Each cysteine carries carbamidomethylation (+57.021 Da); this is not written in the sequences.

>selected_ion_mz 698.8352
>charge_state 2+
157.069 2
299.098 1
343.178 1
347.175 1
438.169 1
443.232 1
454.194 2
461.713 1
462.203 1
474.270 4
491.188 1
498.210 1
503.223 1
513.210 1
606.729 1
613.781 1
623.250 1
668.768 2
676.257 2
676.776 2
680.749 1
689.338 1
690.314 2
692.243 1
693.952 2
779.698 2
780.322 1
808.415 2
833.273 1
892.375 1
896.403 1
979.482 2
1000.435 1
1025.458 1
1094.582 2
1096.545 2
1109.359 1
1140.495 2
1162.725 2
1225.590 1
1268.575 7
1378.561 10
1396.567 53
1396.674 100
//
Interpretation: KKDEGSYDLGER 90%
Mods: none
Mass error: -5.1 ppm
Cleavages seen: 5 of 11
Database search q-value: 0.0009
From protein: Syndecan-2 (SDC2, P34741)
Residues: 173-184
Organism: Homo sapiens
Observed mass: 1395.656 Da
Identified fragments: 343.178 (y(3)-H2O); 462.203 (b(8)++); 474.270 (y(4)); 690.314 (parent-NH3++); 896.403 (y(8)); 1025.458 (y(9)); 1140.495 (y(10)); 1268.575 (y(11)); 1396.674 (parent)

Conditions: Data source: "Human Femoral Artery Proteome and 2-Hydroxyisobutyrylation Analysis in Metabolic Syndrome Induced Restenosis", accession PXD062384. Sampled organism(s): Homo sapiens. Protease used: trypsin. MS used: timsTOF Pro. Note that fragments of known charge are reported as if singly charged.